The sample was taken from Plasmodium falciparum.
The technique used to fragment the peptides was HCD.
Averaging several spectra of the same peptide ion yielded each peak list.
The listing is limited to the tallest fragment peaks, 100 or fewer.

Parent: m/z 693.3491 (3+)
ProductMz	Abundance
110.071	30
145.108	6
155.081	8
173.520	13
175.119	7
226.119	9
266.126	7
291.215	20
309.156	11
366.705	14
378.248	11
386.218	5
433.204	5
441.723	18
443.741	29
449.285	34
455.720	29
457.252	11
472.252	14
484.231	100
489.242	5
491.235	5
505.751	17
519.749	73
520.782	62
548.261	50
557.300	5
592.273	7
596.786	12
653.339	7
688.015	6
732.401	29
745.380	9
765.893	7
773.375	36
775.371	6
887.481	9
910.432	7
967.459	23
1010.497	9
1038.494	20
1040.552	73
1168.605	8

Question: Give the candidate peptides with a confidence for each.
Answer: [+144.1021]-ATC[+57.0215]APQHGAPGPGPADASK[+144.1021] 99%

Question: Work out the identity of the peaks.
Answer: [(110.07, "immonium H"), (145.11, "whole tag"), (155.08, "internal PG"), (226.12, "internal PQ"), (266.13, "internal QH"), (291.22, "y1"), (309.16, "internal PGPG"), (366.71, "y6(2+)"), (378.25, "y2"), (443.74, "y8(2+)"), (449.29, "y3"), (455.72, "b7(2+)"), (472.25, "y9(2+)"), (484.23, "b8(2+)"), (491.24, "internal PQHGA"), (519.75, "b9(2+)"), (520.78, "y10(2+)"), (548.26, "b4"), (596.79, "b11(2+)"), (653.34, "y13(2+)"), (732.40, "y6"), (745.38, "a6"), (765.89, "y15(2+)"), (773.38, "b6"), (910.43, "b7"), (967.46, "b8"), (1010.50, "a9"), (1038.49, "b9"), (1040.55, "y10"), (1168.61, "y12")]